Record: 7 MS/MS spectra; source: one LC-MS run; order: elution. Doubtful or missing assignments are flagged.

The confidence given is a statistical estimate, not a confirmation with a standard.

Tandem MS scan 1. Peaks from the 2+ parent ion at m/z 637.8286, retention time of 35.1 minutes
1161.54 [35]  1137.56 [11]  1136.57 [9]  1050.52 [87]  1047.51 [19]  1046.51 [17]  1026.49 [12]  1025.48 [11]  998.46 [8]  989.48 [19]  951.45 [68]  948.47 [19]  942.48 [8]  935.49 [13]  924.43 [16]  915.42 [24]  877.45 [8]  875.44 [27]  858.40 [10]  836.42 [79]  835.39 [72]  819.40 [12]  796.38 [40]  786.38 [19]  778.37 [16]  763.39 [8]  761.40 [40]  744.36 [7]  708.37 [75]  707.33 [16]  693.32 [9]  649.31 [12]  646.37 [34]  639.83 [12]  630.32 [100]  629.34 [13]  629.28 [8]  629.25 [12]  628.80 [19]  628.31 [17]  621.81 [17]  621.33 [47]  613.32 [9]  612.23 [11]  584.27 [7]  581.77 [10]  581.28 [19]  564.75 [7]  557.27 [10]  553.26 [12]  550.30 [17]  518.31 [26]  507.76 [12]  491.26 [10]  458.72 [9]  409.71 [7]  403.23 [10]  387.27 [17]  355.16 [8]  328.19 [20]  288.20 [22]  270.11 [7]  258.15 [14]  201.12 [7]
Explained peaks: y(2) at 288.20; y(3) at 387.27; y(4) at 518.31; y(5) at 646.37; y(6) at 761.40; y(7) at 875.44; y(8) at 989.48; y(9) at 1046.51; y(10) at 1161.54; y(10)^2 at 581.28; b(6) at 629.25; y(5)-17 at 629.34; y(6)-17 at 744.36; y(7)-17 at 858.40; b(6)-17 at 612.23; a(2) at 201.12; a(3) at 258.15; precursor-18^2 at 628.80; y(9) isotope at 1047.51
Call: LN(+0.98)GNNDQMVLR
Estimated confidence: 90%
Alternative assignments: -
Theoretical neutral mass: 1273.6085 Da
Precursor error: +26.8 ppm
Measured neutral mass: 1273.643 Da
Order not shown by the fragments: L10-R11

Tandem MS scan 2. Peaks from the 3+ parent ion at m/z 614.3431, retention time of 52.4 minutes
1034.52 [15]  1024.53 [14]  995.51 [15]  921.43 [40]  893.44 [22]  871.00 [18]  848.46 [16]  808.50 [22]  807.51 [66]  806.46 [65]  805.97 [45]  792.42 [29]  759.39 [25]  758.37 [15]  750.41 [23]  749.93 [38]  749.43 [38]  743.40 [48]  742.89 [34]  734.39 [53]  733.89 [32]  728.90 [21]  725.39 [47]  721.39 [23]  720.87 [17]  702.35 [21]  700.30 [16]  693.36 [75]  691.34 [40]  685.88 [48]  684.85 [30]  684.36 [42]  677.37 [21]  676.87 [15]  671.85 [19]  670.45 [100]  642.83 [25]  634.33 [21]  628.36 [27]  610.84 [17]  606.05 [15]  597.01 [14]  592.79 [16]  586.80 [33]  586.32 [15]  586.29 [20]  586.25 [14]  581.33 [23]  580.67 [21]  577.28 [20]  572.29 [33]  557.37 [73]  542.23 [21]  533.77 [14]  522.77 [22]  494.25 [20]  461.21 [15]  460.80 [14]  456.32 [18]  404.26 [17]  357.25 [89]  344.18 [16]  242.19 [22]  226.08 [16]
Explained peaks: no ion series assigned
Call: unassigned
Measured neutral mass: 1840.007 Da

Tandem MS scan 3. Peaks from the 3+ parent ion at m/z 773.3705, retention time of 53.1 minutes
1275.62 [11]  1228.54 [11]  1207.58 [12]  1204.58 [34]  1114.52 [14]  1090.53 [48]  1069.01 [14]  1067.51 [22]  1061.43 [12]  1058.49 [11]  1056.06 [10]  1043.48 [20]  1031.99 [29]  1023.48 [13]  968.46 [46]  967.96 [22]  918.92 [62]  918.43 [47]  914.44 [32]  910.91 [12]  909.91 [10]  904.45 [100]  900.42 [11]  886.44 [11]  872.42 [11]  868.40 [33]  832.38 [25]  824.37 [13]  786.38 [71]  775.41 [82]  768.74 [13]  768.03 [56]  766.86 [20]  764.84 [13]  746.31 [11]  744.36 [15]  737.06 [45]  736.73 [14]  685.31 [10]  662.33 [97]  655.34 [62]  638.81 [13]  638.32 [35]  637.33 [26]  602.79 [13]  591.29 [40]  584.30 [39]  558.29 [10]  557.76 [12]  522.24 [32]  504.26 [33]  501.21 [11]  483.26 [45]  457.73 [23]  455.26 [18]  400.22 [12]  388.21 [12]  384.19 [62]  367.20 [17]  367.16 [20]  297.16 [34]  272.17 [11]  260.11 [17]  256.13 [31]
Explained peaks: no ion series assigned
Call: unassigned
Measured neutral mass: 2317.090 Da

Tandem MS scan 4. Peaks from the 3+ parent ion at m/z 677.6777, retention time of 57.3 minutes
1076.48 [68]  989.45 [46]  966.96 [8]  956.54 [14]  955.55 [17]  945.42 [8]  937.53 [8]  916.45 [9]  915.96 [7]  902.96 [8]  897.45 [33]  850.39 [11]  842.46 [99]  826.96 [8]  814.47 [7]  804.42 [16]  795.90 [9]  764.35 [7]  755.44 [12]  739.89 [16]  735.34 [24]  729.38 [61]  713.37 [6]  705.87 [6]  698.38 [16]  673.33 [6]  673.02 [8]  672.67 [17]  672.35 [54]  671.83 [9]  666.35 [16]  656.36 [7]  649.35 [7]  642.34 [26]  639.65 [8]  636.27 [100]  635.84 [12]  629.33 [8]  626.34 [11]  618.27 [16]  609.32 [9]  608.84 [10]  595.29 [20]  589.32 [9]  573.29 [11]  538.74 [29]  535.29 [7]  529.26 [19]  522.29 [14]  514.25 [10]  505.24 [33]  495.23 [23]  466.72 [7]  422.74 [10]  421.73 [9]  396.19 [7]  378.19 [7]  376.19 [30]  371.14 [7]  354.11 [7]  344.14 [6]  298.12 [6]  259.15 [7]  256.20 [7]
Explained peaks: y(4) at 376.19; y(5) at 505.24; y(6) at 636.27; y(7) at 735.34; y(9)^2 at 466.72; y(10) at 989.45; y(10)^2 at 495.23; y(11) at 1076.48; y(11)^2 at 538.74; y(12)^2 at 595.29; y(18)^2 at 915.96; b(5) at 573.29; b(6) at 672.35; b(7) at 729.38; b(8) at 842.46; b(8)^2 at 421.73; b(9) at 955.55; b(14)^2 at 698.38; y(6)-18 at 618.27; y(14)-17^2 at 671.83; b(9)-18 at 937.53; a(8) at 814.47; EDV internal at 344.14; y(18)^2 isotope at 916.45
Call: SLKEDVGLLSGT(-18.01)NVMEGSGR
Estimated confidence: 85%
Alternative assignments: -
Theoretical neutral mass: 2030.0103 Da
Precursor error: +0.5 ppm
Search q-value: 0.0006
Measured neutral mass: 2030.011 Da
Order not shown by the fragments: S1-L2, K3-D5, T12-N13, G17-R20

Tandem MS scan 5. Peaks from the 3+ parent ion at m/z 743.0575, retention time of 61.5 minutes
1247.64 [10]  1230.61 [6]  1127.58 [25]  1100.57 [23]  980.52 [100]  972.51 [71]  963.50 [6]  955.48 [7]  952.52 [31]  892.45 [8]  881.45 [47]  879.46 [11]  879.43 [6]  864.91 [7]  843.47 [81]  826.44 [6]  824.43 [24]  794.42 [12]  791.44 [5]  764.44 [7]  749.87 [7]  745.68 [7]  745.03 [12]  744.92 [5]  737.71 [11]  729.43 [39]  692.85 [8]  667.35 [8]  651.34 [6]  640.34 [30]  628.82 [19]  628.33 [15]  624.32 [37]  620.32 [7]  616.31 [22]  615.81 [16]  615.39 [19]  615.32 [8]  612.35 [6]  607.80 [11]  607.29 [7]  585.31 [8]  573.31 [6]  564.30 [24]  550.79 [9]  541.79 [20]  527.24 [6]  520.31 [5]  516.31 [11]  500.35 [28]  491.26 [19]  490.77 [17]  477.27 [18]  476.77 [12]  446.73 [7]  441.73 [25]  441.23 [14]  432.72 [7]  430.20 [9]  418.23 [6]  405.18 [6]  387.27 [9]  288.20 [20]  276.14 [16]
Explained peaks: y(2) at 288.20; y(3) at 387.27; y(4) at 500.35; y(5) at 615.39; y(6) at 729.43; y(7) at 843.47; y(8) at 972.51; y(9) at 1100.57; y(9)^2 at 550.79; y(10) at 1247.64; y(10)^2 at 624.32; y(14)^2 at 794.42; b(4) at 430.20; b(6) at 640.34; b(8) at 824.43; b(9) at 881.45; b(9)^2 at 441.23; b(10) at 980.52; b(10)^2 at 490.77; b(11) at 1127.58; b(11)^2 at 564.30; b(12)^2 at 628.33; b(13)^2 at 692.85; b(14)^2 at 749.87; y(7)-17 at 826.44; y(8)-17 at 955.48; y(9)-18^2 at 541.79; y(10)-17 at 1230.61; y(10)-18^2 at 615.32; y(10)-17^2 at 615.81; b(10)-17 at 963.50; a(6) at 612.35; a(10) at 952.52; FQ internal at 276.14; FQE internal at 405.18; P(+15.99)AGVFQ internal at 616.31; b(10)^2 isotope at 491.26; b(12)^2 isotope at 628.82
Call: TDGRPLP(+15.99)AGVFQENNDLVIR
Estimated confidence: 75%
Alternative assignments: -
Measured neutral mass: 2226.151 Da

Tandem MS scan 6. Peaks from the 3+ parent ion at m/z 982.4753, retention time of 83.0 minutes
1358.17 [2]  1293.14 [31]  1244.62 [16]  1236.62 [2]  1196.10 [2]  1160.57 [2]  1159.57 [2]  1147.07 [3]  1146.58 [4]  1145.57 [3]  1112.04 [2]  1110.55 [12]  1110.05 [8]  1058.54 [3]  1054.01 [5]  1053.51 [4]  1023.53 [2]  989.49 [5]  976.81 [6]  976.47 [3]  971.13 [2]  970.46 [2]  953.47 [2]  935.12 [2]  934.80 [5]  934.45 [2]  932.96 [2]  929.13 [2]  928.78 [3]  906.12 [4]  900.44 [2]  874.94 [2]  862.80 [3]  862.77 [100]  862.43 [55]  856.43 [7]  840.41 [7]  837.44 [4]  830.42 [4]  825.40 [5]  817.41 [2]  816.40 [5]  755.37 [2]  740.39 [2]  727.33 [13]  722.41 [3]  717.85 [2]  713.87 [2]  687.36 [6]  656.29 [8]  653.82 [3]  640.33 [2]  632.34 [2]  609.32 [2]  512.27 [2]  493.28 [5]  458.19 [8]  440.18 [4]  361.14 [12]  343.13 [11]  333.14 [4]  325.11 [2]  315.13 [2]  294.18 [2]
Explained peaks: y(2) at 294.18; y(4) at 493.28; y(11)^2 at 653.82; y(12)^2 at 717.85; y(14)^2 at 825.40; y(15)^2 at 874.94; y(18)^2 at 1053.51; y(19)^2 at 1110.05; y(20)^2 at 1145.57; y(21)^2 at 1196.10; y(22)^2 at 1244.62; y(23)^2 at 1293.14; y(25)^3 at 934.45; y(26)^3 at 953.47; b(4) at 361.14; b(5) at 458.19; b(7) at 656.29; b(8) at 727.33; b(9) at 840.41; y(14)-18^2 at 816.40; b(4)-18 at 343.13; b(5)-18 at 440.18; a(4) at 333.14; precursor-18^3 at 976.47; precursor-17^3 at 976.81; PTALE internal at 512.27; PPTALE internal at 609.32; y(18)^2 isotope at 1054.01; y(19)^2 isotope at 1110.55
Call: SGSEPPTALELDVSQQLTELE(+57.02)GNAQFK
Estimated confidence: 20%
Alternative assignments: SGSEPPTALELDVSQQLTE(+57.02)LEGNAQFK (15%)
Same sequence; the site is what is uncertain.
Measured neutral mass: 2944.404 Da

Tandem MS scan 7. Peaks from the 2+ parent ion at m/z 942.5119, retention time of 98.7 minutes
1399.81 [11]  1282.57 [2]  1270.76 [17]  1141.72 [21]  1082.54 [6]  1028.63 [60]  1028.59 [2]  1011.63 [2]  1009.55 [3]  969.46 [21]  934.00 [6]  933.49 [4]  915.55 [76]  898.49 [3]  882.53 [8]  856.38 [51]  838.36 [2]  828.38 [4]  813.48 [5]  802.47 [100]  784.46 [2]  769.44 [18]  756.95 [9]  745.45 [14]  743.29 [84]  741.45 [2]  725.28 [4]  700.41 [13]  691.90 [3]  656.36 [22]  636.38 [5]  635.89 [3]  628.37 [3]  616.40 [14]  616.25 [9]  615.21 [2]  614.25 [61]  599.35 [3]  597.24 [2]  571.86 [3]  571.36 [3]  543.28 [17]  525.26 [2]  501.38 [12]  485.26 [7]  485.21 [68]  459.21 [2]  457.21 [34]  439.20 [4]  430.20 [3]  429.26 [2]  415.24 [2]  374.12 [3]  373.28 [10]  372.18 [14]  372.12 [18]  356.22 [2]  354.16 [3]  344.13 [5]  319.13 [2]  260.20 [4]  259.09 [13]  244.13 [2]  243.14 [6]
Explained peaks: y(2) at 260.20; y(3) at 373.28; y(4) at 501.38; y(5) at 616.40; y(6) at 745.45; y(7) at 802.47; y(8) at 915.55; y(9) at 1028.63; y(10) at 1141.72; y(10)^2 at 571.36; y(11) at 1270.76; y(11)^2 at 635.89; y(12) at 1399.81; y(12)^2 at 700.41; y(13)^2 at 756.95; y(14)^2 at 813.48; b(3) at 372.12; b(4) at 485.21; b(5) at 614.25; b(6) at 743.29; b(7) at 856.38; b(8) at 969.46; b(9) at 1082.54; y(7)-18 at 784.46; y(12)-17^2 at 691.90; b(6)-18 at 725.28; b(7)-18 at 838.36; a(3) at 344.13; a(4) at 457.21; a(7) at 828.38; precursor-18^2 at 933.49; precursor-17^2 at 934.00; IE internal at 243.14; DK internal at 244.13; EE internal at 259.09; LIE internal at 356.22; IEE internal at 372.18; GEDK internal at 430.20; LIEE internal at 485.26; y(10)^2 isotope at 571.86
Call: C(+39.99)DLIEEIIIGEDKLIK
Estimated confidence: 75%
Alternative assignments: -
Measured neutral mass: 1883.009 Da

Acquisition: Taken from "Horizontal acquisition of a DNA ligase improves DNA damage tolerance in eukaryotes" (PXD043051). Derived from Adineta vaga. The peptides result from digestion with trypsin. Analysis was carried out on timsTOF Pro.